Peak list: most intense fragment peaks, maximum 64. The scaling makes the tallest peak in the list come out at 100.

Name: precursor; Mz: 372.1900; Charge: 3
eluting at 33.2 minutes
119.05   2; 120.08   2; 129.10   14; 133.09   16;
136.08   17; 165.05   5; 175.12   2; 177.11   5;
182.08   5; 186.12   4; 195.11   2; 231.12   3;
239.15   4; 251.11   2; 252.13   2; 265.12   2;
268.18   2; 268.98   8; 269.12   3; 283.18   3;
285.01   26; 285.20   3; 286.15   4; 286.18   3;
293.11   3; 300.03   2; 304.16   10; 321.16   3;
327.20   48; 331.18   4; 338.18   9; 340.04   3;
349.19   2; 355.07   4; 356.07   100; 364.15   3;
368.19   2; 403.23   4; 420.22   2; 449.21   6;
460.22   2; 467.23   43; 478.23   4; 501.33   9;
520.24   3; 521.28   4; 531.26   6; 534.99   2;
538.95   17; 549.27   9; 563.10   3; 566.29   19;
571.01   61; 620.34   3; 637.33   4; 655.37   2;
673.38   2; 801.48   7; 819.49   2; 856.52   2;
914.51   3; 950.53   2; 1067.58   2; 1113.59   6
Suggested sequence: GKYEAVERY
Confidence in the match: 99%
PTMs: none; Matched intensity: 26%; Bond coverage: 7 of 8; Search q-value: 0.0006; Order taken from the database: G1-K2
Interpreted peaks: [(182.08, "y1"), (338.18, "y2"), (467.23, "y3"), (566.29, "y4"), (637.33, "y5"), (186.12, "b2"), (349.19, "b3"), (478.23, "b4"), (549.27, "b5"), (321.16, "y2-NH3"), (449.21, "y3-H2O"), (331.18, "b3-H2O"), (460.22, "b4-H2O"), (531.26, "b5-H2O"), (521.28, "a5"), (364.15, "internal YEA"), (136.08, "imm. Y")]

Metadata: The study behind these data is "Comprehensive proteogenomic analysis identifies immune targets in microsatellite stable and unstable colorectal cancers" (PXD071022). Sample source (organism): Homo sapiens. Conditions of this sample: material: primary tumor tissue (colon); clinical group: colorectal adenocarcinoma; extract: HLA class I peptides (W6/32 immunoprecipitation). Data were acquired on peptides that had not been treated with a protease. Spectra from Orbitrap Ascend.